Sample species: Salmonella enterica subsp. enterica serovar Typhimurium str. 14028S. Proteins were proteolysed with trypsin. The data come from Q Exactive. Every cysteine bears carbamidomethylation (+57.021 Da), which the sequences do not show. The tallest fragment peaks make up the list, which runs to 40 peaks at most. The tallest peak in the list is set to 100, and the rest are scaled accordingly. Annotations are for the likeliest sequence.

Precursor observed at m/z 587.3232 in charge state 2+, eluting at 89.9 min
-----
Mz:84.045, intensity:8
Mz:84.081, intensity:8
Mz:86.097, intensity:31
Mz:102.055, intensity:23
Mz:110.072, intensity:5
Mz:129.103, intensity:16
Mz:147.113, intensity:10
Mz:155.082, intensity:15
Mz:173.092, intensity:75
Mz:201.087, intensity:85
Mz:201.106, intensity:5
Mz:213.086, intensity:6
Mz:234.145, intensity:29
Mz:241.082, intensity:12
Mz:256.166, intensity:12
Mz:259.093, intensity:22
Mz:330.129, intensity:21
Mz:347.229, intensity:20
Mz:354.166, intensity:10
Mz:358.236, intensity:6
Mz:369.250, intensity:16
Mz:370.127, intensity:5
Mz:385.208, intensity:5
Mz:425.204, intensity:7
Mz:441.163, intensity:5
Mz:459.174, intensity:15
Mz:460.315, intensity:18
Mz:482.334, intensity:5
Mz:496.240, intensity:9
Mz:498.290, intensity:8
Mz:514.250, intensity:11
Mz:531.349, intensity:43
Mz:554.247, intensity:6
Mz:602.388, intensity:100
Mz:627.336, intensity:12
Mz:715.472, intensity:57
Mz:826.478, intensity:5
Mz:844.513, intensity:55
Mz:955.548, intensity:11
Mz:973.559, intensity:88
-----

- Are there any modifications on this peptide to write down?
  No, none.

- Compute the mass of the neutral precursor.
  Take the m/z, subtract 1.00728, multiply what remains by 2, and you get 1172.632 Da.

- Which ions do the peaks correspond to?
  y1 +K at 147.11; y2 +S at 234.15; y3 +I at 347.23; y4 +L at 460.32; y5 +A at 531.35; y6 +A at 602.39; y7 +I at 715.47; y7(2+) at 358.24; y8 +E at 844.51; y9 +E at 973.56; b2 +AE at 201.09; b3 +E at 330.13; b4 +E at 459.17; y1-H2O at 129.10; y9-H2O at 955.55; b4-H2O at 441.16; b5-H2O at 554.25; a2 at 173.09; int(EE-H2O) at 241.08; int(IAA) at 256.17; int(EE) at 259.09; int(IAAL) at 369.25; int(EIAA) at 385.21; Imm-E-H2O at 84.05; Imm-K-NH3 at 84.08; Imm-L/I at 86.10; Imm-E at 102.06

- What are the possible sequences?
  AEEEIAALISK
P(correct): 99%

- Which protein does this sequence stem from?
  Protein gns (gns, P64267, Salmonella typhimurium), residues 10 to 20; the same sequence is also encoded elsewhere (other genes: 4).

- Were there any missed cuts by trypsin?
  No, none.

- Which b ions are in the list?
  b2, b3 and b4.

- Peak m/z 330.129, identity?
  The peak at m/z 330.129 is the ion b3, which here means the first 3 residues (AEE), charge 1+.